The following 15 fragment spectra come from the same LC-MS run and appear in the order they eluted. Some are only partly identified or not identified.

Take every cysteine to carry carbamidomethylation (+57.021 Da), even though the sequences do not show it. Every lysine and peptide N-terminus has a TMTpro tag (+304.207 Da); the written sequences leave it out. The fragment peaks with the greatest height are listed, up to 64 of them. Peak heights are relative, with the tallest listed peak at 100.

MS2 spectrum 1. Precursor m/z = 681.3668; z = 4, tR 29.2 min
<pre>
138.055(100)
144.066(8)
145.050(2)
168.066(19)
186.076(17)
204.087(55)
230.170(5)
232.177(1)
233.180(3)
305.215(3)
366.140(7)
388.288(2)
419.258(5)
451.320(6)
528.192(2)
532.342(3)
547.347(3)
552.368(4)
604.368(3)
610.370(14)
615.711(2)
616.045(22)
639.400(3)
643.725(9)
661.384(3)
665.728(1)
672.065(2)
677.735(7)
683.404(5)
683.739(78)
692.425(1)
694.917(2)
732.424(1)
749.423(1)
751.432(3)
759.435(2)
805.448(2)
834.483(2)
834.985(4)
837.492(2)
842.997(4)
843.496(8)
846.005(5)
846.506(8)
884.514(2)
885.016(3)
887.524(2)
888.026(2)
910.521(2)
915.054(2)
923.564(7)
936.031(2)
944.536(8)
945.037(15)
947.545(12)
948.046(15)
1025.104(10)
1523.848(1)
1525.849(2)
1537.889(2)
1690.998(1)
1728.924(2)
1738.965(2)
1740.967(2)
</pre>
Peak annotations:
* 451.320 = y1 +K
* 552.368 = y2 +T
* 639.400 = y3 +S
* 419.258 = b1 +N
* 532.342 = b2 +L
* 661.384 = b3 +E
* 547.347 = b4 2+ +K
* 604.368 = b5 2+ +N
* 138.055 = HexNAc fragment
* 144.066 = HexNAc fragment
* 168.066 = HexNAc-2H2O
* 186.076 = HexNAc-H2O
* 204.087 = HexNAc
* 366.140 = HexHexNAc
* 528.192 = Hex2HexNAc
* 616.045 = Y0 3+
* 683.739 = Y1 3+
* 732.424 = Y1+Fuc 3+
* 751.432 = Y2 3+
* 805.448 = Y3 3+
* 923.564 = Y0 2+
* 1025.104 = Y1 2+
* 305.215 = whole tag
Sequences that fit:
* NLEKN[Glycan:HexNAc2Hex2Fuc1]STK (probable, 90%)
Modifications: an N-glycan of composition HexNAc2Hex2Fuc1 on N5; Calculated mass: 2721.4365 Da; Bonds covered: 7 of 7; Species: Homo sapiens; Observed mass: 2721.438 Da

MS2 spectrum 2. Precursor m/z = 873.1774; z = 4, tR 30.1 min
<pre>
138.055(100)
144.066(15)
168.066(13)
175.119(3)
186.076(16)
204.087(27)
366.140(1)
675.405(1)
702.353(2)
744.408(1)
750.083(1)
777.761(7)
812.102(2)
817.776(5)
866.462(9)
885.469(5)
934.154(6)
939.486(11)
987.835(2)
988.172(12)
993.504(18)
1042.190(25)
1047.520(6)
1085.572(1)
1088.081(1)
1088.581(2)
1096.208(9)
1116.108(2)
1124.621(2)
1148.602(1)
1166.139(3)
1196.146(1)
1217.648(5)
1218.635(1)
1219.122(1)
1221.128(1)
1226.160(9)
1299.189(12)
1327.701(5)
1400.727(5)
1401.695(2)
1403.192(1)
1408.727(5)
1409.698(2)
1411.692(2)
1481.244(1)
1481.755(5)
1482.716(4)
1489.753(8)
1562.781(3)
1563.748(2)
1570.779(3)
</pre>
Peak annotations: -
Sequences that fit: not identified
Observed mass: 3488.680 Da

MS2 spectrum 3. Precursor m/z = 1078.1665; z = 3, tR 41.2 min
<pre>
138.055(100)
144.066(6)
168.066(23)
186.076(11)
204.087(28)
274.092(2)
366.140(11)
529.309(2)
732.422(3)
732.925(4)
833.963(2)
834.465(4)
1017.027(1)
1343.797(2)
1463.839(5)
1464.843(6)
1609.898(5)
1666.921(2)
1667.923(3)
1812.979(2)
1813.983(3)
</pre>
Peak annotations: -
Sequences that fit: not identified
Observed mass: 3231.478 Da

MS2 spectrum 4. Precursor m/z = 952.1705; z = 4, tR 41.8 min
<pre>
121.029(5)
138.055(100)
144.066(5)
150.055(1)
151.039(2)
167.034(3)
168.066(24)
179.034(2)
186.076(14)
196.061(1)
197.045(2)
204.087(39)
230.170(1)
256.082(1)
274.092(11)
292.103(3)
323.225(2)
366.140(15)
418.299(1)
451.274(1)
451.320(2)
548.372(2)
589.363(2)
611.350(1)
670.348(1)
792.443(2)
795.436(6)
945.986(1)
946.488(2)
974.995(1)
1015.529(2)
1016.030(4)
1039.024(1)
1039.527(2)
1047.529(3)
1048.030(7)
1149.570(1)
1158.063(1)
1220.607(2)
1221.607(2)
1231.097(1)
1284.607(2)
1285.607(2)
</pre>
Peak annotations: -
Sequences that fit: no peptide assigned
Observed mass: 3804.653 Da

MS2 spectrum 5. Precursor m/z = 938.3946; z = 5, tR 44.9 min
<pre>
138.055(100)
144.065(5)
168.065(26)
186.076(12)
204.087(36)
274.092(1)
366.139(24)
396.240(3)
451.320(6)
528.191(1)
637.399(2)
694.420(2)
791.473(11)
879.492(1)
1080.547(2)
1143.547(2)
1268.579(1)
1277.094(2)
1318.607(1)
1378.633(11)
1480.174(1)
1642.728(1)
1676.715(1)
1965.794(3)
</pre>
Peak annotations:
* 451.320 = y1 +K
* 637.399 = y2 +W
* 694.420 = y3 +G
* 791.473 = y4 +P
* 396.240 = y4 2+
* 1080.547 = y6 +CE
* 138.055 = HexNAc fragment
* 144.065 = HexNAc fragment
* 168.065 = HexNAc-2H2O
* 186.076 = HexNAc-H2O
* 204.087 = HexNAc
* 366.139 = HexHexNAc
* 528.191 = Hex2HexNAc
* 1277.094 = Y0 2+
* 1480.174 = Y2 2+
Sequences that fit:
* GNFSTEGCGCVCEPGWK carrying about 2134 Da of N-glycan of unsettled composition, taking the precursor as the M+1 isotope peak (probable, 90%)
Observed mass: 4686.937 Da

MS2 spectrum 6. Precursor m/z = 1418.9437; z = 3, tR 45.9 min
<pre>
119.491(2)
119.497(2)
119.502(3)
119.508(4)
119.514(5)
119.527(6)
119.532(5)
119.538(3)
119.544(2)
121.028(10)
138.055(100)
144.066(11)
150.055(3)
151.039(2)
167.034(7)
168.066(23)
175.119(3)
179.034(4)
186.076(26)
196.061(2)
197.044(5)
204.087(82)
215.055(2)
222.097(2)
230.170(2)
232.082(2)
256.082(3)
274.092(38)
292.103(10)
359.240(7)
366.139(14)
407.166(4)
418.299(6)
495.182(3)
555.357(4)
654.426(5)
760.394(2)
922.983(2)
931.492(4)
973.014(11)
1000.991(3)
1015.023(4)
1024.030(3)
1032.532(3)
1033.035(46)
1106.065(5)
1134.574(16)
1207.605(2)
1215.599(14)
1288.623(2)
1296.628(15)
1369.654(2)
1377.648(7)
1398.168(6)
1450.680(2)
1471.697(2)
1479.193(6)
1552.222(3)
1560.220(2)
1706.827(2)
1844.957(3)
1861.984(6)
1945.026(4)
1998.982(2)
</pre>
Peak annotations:
* 175.119 = y1 +R
* 359.240 = y3 +AL
* 760.394 = y8
* 418.299 = b1 +L
* 555.357 = b2 +H
* 654.426 = b3 +V
* 138.055 = HexNAc fragment
* 144.066 = HexNAc fragment
* 168.066 = HexNAc-2H2O
* 186.076 = HexNAc-H2O
* 204.087 = HexNAc
* 274.092 = NeuAc-H2O
* 292.103 = NeuAc
* 366.139 = HexHexNAc
* 931.492 = Y0 2+
* 1033.035 = Y1 2+
* 1106.065 = Y1+Fuc 2+
* 1134.574 = Y2 2+
* 1207.605 = Y2+Fuc 2+
* 1215.599 = Y3 2+
* 1296.628 = Y4 2+
* 1377.648 = Y5 2+
* 1861.984 = Y0
Sequences that fit:
* LHVGNYN[Glycan:HexNAc5Hex4Fuc1NeuAc2]GTAGDALR isolated at M+1 (probable, 90%)
Modifications: an N-glycan of composition HexNAc5Hex4Fuc1NeuAc2 on N7; Calculated mass: 4252.8336 Da; Bonds covered: 6 of 14; Species: Homo sapiens; Observed mass: 4253.809 Da (M+1 peak)

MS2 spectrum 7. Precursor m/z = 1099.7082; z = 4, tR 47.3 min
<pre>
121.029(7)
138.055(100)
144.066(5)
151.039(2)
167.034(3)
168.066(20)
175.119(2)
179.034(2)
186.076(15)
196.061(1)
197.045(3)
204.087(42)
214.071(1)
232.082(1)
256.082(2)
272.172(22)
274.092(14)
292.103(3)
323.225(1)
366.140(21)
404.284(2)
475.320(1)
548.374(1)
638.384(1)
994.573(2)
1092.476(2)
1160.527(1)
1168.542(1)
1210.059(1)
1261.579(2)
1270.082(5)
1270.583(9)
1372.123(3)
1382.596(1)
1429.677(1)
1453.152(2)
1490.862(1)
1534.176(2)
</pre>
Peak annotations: -
Sequences that fit: no reliable match
Observed mass: 4394.804 Da

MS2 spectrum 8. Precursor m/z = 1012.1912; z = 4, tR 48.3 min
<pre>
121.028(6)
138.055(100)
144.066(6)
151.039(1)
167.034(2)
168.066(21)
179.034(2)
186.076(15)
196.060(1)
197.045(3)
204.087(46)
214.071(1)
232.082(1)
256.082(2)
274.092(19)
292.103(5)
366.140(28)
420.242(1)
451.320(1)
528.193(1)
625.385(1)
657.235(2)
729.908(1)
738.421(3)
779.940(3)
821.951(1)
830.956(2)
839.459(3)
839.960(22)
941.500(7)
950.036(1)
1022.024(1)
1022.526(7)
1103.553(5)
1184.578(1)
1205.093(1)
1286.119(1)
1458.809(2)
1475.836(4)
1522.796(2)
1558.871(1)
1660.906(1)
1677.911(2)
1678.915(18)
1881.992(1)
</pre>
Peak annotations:
* 451.320 = y1 +K
* 625.385 = y3 +SS
* 420.242 = b1 +D
* 138.055 = HexNAc fragment
* 144.066 = HexNAc fragment
* 168.066 = HexNAc-2H2O
* 186.076 = HexNAc-H2O
* 204.087 = HexNAc
* 274.092 = NeuAc-H2O
* 292.103 = NeuAc
* 366.140 = HexHexNAc
* 528.193 = Hex2HexNAc
* 657.235 = HexHexNAcNeuAc
* 738.421 = Y0 2+
* 839.960 = Y1 2+
* 941.500 = Y2 2+
* 1022.526 = Y3 2+
* 1103.553 = Y4 2+
* 1184.578 = Y5 2+
* 1475.836 = Y0
* 1678.915 = Y1
* 1881.992 = Y2
Sequences that fit:
* DFVN[Glycan:HexNAc5Hex6NeuAc2]ASSK (probable, 90%)
Modifications: an N-glycan of composition HexNAc5Hex6NeuAc2 on N4; Calculated mass: 4044.7323 Da; Bonds covered: 3 of 7; Species: Homo sapiens; Observed mass: 4044.736 Da

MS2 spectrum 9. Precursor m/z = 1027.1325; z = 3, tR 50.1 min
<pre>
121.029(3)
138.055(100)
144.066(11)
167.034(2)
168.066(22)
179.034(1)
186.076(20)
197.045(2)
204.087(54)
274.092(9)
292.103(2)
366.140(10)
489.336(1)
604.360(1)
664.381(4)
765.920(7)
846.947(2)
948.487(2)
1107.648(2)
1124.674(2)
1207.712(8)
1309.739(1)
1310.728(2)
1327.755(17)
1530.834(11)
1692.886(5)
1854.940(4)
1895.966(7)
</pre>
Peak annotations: -
Sequences that fit: no peptide assigned
Observed mass: 3078.376 Da

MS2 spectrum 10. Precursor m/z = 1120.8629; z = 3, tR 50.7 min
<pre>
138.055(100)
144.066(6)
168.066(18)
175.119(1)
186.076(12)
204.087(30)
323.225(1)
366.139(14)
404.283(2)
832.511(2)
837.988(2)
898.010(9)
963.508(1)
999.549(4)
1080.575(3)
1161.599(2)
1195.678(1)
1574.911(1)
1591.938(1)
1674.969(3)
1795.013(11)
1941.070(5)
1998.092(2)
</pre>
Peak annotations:
* 175.119 = y1 +R
* 404.283 = b1 +V
* 832.511 = b5
* 138.055 = HexNAc fragment
* 144.066 = HexNAc fragment
* 168.066 = HexNAc-2H2O
* 186.076 = HexNAc-H2O
* 204.087 = HexNAc
* 366.139 = HexHexNAc
* 898.010 = Y1 2+
* 999.549 = Y2 2+
* 1080.575 = Y3 2+
* 1161.599 = Y4 2+
* 1591.938 = Y0
* 1795.013 = Y1
* 1941.070 = Y1+Fuc
* 1998.092 = Y2
Sequences that fit:
* VSLLDN[Glycan:HexNAc4Hex5Fuc1]GTLTVR (probable, 90%)
Modifications: an N-glycan of composition HexNAc4Hex5Fuc1 on N6; Calculated mass: 3359.5661 Da; Bonds covered: 3 of 11; Species: Homo sapiens; Observed mass: 3359.567 Da

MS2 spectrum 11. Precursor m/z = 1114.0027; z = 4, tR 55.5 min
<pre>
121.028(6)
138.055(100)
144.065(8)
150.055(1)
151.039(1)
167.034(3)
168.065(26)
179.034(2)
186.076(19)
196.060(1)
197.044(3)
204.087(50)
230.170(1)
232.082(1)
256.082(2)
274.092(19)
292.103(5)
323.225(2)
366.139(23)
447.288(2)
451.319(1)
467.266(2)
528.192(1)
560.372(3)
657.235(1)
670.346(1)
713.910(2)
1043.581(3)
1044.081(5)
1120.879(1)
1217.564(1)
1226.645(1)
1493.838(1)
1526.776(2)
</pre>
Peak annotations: -
Sequences that fit: unknown
Observed mass: 4451.982 Da

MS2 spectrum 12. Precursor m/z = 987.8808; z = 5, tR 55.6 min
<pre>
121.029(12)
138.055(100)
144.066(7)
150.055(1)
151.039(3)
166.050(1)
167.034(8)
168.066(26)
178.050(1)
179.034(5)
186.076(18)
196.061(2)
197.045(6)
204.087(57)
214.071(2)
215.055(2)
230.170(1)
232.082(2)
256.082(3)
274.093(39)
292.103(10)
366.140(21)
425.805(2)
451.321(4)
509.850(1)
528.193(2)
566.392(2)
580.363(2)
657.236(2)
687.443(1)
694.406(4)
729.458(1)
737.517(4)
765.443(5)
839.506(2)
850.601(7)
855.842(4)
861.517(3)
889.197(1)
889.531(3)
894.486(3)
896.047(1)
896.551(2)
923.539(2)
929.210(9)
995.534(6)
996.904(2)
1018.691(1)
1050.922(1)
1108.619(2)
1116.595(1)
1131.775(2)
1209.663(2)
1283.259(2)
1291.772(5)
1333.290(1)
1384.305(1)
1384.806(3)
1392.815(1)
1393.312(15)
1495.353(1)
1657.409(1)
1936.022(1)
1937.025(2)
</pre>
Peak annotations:
* 451.321 = y1 +K
* 580.363 = y2 +E
* 694.406 = y3 +N
* 765.443 = y4 +A
* 894.486 = y5 +E
* 995.534 = y6 +T
* 1108.619 = y7 +I
* 1209.663 = y8 +T
* 737.517 = b1 +K
* 850.601 = b2 +I
* 425.805 = b2 2+
* 1018.691 = b4 +PA
* 509.850 = b4 2+
* 1131.775 = b5 +I
* 566.392 = b5 2+
* 687.443 = b7 2+ +NQ
* 729.458 = b8-NH3 2+
* 138.055 = HexNAc fragment
* 144.066 = HexNAc fragment
* 168.066 = HexNAc-2H2O
* 186.076 = HexNAc-H2O
* 204.087 = HexNAc
* 366.140 = HexHexNAc
* 528.193 = Hex2HexNAc
* 861.517 = Y0 3+
* 929.210 = Y1 3+
* 996.904 = Y2 3+
* 1050.922 = Y3 3+
* 1291.772 = Y0 2+
* 1393.312 = Y1 2+
Sequences that fit:
* KIPAINQTITEANEK with an N-glycan of about 2353 Da, composition not settled (probable, 90%)
Observed mass: 4934.368 Da

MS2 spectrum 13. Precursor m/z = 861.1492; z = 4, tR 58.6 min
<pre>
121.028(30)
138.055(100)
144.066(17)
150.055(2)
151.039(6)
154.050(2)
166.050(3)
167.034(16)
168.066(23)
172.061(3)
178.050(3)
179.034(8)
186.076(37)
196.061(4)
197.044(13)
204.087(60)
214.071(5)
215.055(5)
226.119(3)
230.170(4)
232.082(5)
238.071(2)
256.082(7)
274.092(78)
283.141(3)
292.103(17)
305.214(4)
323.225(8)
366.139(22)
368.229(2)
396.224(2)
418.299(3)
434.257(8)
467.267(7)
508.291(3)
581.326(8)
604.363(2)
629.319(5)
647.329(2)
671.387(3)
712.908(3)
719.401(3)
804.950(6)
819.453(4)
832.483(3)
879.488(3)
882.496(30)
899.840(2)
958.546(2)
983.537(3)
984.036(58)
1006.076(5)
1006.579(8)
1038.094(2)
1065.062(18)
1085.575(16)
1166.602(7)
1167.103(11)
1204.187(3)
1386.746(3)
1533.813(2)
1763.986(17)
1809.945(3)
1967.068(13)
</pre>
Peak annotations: -
Sequences that fit: no reliable match
Observed mass: 3440.568 Da

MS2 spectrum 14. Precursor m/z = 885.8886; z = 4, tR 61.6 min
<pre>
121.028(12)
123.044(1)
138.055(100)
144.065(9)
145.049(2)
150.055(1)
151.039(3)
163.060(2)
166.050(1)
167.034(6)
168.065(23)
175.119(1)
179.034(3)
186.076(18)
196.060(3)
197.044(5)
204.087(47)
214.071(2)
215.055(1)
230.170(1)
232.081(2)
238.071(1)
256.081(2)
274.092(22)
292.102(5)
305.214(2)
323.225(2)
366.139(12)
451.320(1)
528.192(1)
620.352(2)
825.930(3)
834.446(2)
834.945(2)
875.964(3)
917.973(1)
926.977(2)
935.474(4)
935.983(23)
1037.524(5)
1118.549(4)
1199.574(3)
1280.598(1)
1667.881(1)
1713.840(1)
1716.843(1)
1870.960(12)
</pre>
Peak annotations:
* 175.119 = y1 +R
* 620.352 = y5
* 935.474 = y7 +WE
* 1118.549 = y9-NH3
* 138.055 = HexNAc fragment
* 144.065 = HexNAc fragment
* 168.065 = HexNAc-2H2O
* 186.076 = HexNAc-H2O
* 204.087 = HexNAc
* 274.092 = NeuAc-H2O
* 292.102 = NeuAc
* 366.139 = HexHexNAc
* 528.192 = Hex2HexNAc
* 834.446 = Y0 2+
* 935.983 = Y1 2+
* 1037.524 = Y2 2+
* 1199.574 = Y4 2+
* 1280.598 = Y5 2+
* 1667.881 = Y0
* 1870.960 = Y1
* 305.214 = whole tag
* 834.945 = Y0 2+ isotope
Sequences that fit:
* N[Glycan:HexNAc3Hex6NeuAc1]NTVWEFANIR (probable, 90%)
Modifications: an N-glycan of composition HexNAc3Hex6NeuAc1 on N1; Calculated mass: 3539.5257 Da; Bonds covered: 3 of 10; Species: Homo sapiens; Observed mass: 3539.525 Da

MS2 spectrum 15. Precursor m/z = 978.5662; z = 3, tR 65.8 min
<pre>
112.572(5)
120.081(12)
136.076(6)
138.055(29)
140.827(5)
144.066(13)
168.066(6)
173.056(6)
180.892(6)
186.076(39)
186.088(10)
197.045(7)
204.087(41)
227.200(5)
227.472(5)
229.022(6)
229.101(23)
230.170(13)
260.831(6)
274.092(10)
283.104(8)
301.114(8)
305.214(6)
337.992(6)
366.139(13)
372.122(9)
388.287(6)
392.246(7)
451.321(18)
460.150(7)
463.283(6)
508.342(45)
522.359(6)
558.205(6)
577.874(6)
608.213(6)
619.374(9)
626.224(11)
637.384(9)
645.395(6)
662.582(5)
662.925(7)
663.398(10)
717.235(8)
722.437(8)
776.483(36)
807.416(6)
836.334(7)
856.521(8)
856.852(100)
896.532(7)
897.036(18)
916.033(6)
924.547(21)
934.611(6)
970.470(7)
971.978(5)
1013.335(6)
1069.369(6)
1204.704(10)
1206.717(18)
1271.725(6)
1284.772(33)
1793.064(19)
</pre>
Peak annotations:
* 451.321 = y1 +K
* 522.359 = y2 +A
* 722.437 = y4 +AE
* 577.874 = y5 2+ +K
* 662.925 = y7 2+ +GI
* 1793.064 = y11
* 897.036 = y11 2+
* 392.246 = b1 +S
* 463.283 = b2 +A
* 663.398 = b4 +TV
* 776.483 = b5 +I
* 645.395 = b4-H2O
* 138.055 = HexNAc fragment
* 144.066 = HexNAc fragment
* 168.066 = HexNAc-2H2O
* 186.076 = HexNAc-H2O
* 204.087 = HexNAc
* 366.139 = HexHexNAc
* 856.852 = Y0 3+
* 924.547 = Y1 3+
* 1284.772 = Y0 2+
* 305.214 = whole tag
Sequences that fit:
* SATVIPEIEGIKAEAK, carrying O-linked sugar of composition HexNAc1Hex1 (+365.132 Da) at an undetermined site (probable, 90%)
Observed mass: 2932.677 Da

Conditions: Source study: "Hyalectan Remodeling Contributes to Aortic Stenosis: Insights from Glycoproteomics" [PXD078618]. The biological source of the sample is Homo sapiens. The sample: material: aortic valve leaflet; extract: guanidine HCl extract, glycopeptide enriched (HILIC-Z); multiplexed groups: control valve, noncalcified and calcified regions of diseased valve, pooled reference. Proteins were proteolysed with trypsin. Fragmentation by HCD; spectra measured on Orbitrap Ascend.